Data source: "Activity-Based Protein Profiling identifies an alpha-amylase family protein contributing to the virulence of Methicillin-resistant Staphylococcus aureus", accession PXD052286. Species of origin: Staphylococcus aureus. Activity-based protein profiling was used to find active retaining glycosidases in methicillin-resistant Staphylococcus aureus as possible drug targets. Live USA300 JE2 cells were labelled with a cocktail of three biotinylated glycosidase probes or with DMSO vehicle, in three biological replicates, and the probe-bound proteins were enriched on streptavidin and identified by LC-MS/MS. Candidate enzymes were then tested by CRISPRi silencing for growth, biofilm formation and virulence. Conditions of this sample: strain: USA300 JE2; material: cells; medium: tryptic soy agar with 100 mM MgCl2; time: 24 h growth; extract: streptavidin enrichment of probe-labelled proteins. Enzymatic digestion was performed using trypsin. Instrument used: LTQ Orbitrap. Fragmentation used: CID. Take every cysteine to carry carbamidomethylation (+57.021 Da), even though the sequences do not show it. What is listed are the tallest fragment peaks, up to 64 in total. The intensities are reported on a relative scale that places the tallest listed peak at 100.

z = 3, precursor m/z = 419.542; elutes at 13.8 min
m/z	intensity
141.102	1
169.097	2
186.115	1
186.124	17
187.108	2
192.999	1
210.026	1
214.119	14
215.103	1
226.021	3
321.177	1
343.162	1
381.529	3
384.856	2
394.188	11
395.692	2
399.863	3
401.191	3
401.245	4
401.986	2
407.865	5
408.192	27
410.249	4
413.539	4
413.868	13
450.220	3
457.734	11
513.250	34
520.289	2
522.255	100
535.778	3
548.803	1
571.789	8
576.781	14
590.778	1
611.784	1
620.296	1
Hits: {"NVEIHDVESSK": 0.99}
Elemental formula: C52H85N15O21
Calculated monoisotopic mass: 1255.6044 Da
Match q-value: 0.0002
Explained peaks:
m/z 186.124: a2
m/z 187.108: internal DV-CO
m/z 214.119: b2
m/z 215.103: internal DV
m/z 321.177: y3
m/z 343.162: b3
m/z 381.529: y10³⁺
m/z 395.692: b7-NH3²⁺
m/z 401.191: y7²⁺
m/z 413.539: precursor-H2O³⁺
m/z 413.868: precursor-NH3³⁺
m/z 450.220: y4
m/z 457.734: y8²⁺
m/z 513.250: y9-H2O²⁺
m/z 522.255: y9²⁺
m/z 571.789: y10²⁺